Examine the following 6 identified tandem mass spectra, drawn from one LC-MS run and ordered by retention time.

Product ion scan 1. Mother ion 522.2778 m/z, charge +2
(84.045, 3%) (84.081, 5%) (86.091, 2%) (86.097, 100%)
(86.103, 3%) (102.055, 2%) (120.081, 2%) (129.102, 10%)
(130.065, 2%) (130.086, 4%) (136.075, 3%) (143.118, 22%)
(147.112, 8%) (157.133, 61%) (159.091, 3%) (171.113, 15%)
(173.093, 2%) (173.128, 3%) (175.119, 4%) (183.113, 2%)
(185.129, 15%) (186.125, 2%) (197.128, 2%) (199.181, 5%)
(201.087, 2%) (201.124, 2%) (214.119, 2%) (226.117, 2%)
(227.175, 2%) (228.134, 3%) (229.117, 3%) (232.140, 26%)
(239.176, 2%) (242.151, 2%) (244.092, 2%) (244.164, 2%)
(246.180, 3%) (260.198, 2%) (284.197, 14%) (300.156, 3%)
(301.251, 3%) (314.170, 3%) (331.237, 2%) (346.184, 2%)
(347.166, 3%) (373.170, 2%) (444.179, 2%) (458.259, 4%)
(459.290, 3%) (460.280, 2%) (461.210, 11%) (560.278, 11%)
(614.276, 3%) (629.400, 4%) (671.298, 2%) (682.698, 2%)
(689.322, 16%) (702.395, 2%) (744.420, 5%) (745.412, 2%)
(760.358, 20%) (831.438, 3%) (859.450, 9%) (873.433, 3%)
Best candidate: GLLAEVNN(+0.98)GR
Probability correct: 0.95
Peak assignments:
m/z 84.045: imm(E-H2O)
m/z 86.097: imm(L/I)
m/z 102.055: imm(E)
m/z 143.118: a2
m/z 157.133: int. LA-CO
m/z 171.113: b2
m/z 173.093: int. AE-CO
m/z 175.119: y1
m/z 185.129: int. LA
m/z 186.125: int. VN-CO
m/z 199.181: int. LL-CO
m/z 201.087: int. AE
m/z 201.124: int. EV-CO
m/z 214.119: int. VN
m/z 227.175: int. LL
m/z 229.117: int. EV
m/z 232.140: y2
m/z 284.197: b3
m/z 300.156: int. AEV
m/z 314.170: int. LAE
m/z 347.166: y3
m/z 444.179: y4-NH3
m/z 461.210: y4
m/z 560.278: y5
m/z 689.322: y6
m/z 760.358: y7

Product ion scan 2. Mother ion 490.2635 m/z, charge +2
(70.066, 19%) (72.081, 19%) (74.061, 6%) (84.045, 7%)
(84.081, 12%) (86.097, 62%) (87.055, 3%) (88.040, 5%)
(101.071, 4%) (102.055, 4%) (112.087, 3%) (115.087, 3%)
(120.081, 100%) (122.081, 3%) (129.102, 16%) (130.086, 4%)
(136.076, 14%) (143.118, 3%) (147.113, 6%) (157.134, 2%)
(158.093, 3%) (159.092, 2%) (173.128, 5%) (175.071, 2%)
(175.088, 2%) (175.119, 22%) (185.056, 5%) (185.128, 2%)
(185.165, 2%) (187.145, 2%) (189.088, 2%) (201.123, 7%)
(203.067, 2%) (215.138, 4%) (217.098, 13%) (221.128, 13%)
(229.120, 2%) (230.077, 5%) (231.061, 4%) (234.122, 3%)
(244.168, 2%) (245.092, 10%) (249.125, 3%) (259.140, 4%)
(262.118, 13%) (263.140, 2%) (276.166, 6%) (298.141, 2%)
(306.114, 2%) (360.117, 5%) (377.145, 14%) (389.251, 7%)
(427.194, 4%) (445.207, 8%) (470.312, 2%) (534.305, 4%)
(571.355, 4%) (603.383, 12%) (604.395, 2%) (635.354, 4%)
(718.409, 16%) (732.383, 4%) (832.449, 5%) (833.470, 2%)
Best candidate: FNN(+0.98)ITLTR
Probability correct: 0.99
Peak assignments:
m/z 74.061: imm(T)
m/z 86.097: imm(L/I)
m/z 87.055: imm(N)
m/z 112.087: imm(R-NH3)
m/z 120.081: imm(F)
m/z 158.093: y1-NH3
m/z 175.119: y1
m/z 187.145: int. IT-CO
m/z 201.123: int. N(+0.98)I-CO
m/z 215.138: int. IT
m/z 229.120: int. N(+0.98)I
m/z 230.077: int. NN(+0.98)
m/z 234.122: a2
m/z 245.092: b2-NH3
m/z 259.140: y2-NH3
m/z 262.118: b2
m/z 276.166: y2
m/z 360.117: b3-NH3
m/z 377.145: b3
m/z 389.251: y3
m/z 603.383: y5
m/z 718.409: y6
m/z 832.449: y7

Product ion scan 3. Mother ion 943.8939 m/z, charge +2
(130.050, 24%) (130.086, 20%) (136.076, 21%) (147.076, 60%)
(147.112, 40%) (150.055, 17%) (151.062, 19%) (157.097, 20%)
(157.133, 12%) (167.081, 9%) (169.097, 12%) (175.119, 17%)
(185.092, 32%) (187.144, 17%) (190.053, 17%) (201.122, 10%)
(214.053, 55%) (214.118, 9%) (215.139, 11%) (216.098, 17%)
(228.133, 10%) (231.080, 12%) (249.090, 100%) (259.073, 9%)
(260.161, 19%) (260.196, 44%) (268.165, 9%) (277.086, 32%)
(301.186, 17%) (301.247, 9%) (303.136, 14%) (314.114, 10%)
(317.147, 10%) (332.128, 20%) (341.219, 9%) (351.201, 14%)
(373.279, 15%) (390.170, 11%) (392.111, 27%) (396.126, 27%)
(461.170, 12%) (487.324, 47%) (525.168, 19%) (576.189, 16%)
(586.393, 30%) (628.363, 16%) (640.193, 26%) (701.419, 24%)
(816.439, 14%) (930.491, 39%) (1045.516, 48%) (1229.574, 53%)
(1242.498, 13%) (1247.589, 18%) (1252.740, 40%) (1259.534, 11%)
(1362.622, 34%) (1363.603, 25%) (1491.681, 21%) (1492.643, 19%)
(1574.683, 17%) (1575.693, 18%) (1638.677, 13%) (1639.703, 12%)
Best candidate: TMM(+31.99)EDW(+15.99)DNDDVNLLK
Probability correct: 0.90
Peak assignments:
m/z 130.086: y1-NH3
m/z 147.112: y1
m/z 260.196: y2
m/z 341.219: int. NLL
m/z 373.279: y3
m/z 396.126: b3
m/z 487.324: y4
m/z 525.168: b4
m/z 586.393: y5
m/z 640.193: b5
m/z 701.419: y6
m/z 816.439: y7
m/z 930.491: y8
m/z 1045.516: y9
m/z 1229.574: y10-H2O
m/z 1247.589: y10
m/z 1362.622: y11

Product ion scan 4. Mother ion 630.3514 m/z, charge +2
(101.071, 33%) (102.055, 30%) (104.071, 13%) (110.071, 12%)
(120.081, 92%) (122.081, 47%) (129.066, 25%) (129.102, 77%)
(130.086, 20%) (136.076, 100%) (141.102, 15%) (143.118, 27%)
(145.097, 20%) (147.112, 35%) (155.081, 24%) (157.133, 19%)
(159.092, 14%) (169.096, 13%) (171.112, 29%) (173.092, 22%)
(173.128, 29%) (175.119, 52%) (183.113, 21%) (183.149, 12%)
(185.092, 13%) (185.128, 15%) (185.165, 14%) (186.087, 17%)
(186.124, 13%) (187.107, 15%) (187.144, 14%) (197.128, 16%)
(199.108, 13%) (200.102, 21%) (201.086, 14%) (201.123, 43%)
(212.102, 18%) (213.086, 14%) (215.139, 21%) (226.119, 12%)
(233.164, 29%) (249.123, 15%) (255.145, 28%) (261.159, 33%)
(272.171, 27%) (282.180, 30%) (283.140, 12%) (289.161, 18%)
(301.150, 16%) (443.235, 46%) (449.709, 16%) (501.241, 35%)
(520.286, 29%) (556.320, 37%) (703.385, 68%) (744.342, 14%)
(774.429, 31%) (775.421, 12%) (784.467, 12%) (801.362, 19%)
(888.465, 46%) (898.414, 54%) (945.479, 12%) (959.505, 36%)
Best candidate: LSVANAFIGNPR selected as M+1
Probability correct: 0.99
Peak assignments:
m/z 120.081: imm(F)
m/z 173.128: a2
m/z 175.119: y1
m/z 183.113: b2-H2O
m/z 201.123: b2
m/z 255.145: y2-NH3
m/z 272.171: y2
m/z 282.180: b3-H2O
m/z 443.235: y4
m/z 703.385: b7
m/z 774.429: y7
m/z 888.465: y8
m/z 959.505: y9

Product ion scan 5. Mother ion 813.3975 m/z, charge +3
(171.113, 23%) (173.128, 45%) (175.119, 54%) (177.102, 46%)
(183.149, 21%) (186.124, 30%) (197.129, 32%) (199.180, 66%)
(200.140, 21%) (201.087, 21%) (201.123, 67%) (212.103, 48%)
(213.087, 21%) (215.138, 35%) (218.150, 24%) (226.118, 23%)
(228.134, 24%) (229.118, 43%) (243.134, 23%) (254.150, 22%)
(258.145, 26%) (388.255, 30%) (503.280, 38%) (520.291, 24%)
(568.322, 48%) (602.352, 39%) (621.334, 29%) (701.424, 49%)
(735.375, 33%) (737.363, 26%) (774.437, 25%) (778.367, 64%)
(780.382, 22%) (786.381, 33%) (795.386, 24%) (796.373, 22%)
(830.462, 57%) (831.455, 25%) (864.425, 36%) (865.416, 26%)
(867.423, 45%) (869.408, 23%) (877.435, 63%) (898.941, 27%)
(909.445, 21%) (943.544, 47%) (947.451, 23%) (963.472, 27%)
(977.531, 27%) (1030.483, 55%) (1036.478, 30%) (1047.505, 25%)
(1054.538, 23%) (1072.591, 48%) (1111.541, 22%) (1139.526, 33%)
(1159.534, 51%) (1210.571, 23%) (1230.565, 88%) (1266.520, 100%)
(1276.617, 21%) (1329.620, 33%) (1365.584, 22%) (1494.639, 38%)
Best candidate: RVTYTNEGDDDVELEVVDGLAK selected as M+1
Probability correct: 0.99
Peak assignments:
m/z 200.140: y2-H2O
m/z 201.123: y2-NH3
m/z 218.150: y2
m/z 388.255: y4
m/z 503.280: y5
m/z 520.291: b4
m/z 602.352: y6
m/z 621.334: b5
m/z 701.424: y7
m/z 735.375: b6
m/z 778.367: y15-H2O++
m/z 830.462: y8
m/z 864.425: b7
m/z 943.544: y9
m/z 1036.478: b9
m/z 1072.591: y10
m/z 1266.520: b11
m/z 1365.584: b12
m/z 1494.639: b13

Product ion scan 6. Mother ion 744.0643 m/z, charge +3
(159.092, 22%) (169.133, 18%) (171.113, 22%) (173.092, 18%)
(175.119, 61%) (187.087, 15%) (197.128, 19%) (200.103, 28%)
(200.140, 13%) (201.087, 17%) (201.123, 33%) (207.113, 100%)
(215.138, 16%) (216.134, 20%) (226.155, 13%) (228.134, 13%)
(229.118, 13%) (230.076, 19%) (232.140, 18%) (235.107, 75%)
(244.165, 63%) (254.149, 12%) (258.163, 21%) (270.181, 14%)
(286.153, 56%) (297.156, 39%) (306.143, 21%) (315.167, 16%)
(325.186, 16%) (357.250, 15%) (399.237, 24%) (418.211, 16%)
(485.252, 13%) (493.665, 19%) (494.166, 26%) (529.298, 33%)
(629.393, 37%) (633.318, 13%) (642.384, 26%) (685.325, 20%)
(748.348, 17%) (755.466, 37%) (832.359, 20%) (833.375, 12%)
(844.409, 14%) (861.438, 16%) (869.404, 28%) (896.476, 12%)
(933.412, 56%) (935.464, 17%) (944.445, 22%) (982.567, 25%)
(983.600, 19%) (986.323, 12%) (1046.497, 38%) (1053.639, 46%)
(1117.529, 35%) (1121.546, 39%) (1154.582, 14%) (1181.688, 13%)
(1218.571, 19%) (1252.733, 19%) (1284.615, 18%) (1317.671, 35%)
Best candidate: VWLLGESKPVPYLDTQDAAK
Probability correct: 0.90
Peak assignments:
m/z 159.092: imm(W)
m/z 200.140: y2-H2O
m/z 201.123: y2-NH3
m/z 258.163: a2
m/z 286.153: b2
m/z 399.237: b3
m/z 633.318: y6
m/z 748.348: y7
m/z 844.409: y8-NH3
m/z 861.438: y8
m/z 896.476: b8-NH3
m/z 1121.546: y10
m/z 1317.671: y12

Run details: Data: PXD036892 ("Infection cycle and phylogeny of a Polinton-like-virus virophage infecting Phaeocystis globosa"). Recorded for this sample: method: Q Exactive HF. The proteins underwent trypsin digestion. Tandem mass spectra were obtained by HCD.